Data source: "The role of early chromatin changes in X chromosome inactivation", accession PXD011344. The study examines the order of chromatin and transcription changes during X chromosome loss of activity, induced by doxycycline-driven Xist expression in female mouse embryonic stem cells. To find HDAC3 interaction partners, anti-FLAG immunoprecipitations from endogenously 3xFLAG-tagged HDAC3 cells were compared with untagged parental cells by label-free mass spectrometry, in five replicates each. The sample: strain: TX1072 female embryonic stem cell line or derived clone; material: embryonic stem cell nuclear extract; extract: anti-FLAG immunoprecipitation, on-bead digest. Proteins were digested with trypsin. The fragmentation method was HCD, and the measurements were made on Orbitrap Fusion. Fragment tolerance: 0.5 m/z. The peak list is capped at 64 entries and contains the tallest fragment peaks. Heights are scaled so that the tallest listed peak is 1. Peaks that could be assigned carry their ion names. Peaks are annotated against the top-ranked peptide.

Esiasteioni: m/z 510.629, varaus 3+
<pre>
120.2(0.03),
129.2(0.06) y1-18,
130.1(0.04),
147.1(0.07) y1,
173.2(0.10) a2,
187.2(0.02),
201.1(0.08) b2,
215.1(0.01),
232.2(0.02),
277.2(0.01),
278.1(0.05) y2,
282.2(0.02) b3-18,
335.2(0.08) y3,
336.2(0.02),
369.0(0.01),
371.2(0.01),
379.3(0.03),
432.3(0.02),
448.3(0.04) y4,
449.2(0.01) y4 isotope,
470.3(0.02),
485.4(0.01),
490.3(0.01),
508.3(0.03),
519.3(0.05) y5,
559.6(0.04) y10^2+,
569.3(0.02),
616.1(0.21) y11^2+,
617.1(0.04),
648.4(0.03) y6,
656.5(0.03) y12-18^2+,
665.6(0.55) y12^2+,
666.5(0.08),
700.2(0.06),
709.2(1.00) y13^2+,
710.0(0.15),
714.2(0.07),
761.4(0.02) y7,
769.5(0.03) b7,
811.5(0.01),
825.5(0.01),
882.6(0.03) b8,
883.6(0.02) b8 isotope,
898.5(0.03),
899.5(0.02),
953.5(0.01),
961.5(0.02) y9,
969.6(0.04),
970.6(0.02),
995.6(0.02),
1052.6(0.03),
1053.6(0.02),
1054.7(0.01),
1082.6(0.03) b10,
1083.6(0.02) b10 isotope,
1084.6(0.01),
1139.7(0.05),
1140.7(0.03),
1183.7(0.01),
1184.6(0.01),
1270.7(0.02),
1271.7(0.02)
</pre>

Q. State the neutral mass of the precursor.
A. 1528.865 Da. Working: subtract the proton mass 1.00728 from the m/z, then multiply by 3.

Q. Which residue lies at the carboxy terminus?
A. That is lysine (K).

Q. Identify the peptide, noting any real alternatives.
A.
  LSVLRAELEALGMK (99%)